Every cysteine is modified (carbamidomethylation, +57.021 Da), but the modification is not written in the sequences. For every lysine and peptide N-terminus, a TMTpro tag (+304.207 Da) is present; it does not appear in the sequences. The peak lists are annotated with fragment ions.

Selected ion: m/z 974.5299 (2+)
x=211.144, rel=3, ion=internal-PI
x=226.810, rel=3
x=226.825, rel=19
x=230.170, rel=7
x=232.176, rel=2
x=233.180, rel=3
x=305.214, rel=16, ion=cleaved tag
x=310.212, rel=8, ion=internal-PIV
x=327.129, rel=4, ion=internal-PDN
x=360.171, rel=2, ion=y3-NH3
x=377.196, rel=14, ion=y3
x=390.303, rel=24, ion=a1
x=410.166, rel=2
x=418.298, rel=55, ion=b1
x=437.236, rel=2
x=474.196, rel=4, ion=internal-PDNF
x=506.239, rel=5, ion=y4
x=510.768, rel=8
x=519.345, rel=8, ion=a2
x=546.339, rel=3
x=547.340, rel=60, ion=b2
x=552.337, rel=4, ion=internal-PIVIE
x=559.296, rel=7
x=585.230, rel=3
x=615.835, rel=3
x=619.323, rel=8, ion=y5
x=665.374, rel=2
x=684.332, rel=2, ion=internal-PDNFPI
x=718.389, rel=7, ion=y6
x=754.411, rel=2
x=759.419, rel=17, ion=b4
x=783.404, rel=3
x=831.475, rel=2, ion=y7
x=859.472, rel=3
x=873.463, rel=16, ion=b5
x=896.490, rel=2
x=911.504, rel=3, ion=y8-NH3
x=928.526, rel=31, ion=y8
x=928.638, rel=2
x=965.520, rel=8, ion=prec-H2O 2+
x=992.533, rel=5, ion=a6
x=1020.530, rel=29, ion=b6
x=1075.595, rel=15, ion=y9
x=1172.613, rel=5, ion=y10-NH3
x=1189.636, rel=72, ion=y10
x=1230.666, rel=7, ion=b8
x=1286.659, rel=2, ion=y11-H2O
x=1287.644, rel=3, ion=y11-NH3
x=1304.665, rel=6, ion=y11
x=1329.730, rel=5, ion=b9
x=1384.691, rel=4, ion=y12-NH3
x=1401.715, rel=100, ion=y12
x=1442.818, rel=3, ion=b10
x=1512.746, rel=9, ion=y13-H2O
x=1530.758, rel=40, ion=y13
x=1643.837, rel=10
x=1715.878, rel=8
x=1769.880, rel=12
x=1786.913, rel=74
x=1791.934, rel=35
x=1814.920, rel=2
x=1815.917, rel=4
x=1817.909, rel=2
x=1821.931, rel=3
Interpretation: IEPDNFPIVIEMAR
How sure: 0.99
Not ruled out: none found
Mods: only the fixed ones | Formula: C82[13C]7H143N19[15N]2O25S | Monoisotopic mass: 1947.0460 Da | Cleavages seen: 11 of 13 | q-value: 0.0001 | Protein: Tetratricopeptide repeat protein (Bd0043, Q6MRN2) | Residues whose order the peaks leave open: M12-R14

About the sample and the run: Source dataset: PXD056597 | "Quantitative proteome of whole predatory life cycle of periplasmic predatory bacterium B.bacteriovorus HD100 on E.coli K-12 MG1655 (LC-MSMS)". Species sampled: Bdellovibrio bacteriovorus HD100. Recorded for this sample: strain: HD100 and K-12 MG1655; material: cell pellet; genotype: wild type; medium: Ca/HEPES buffer. Digestion was done with trypsin. Spectrometer: Orbitrap Fusion Lumos.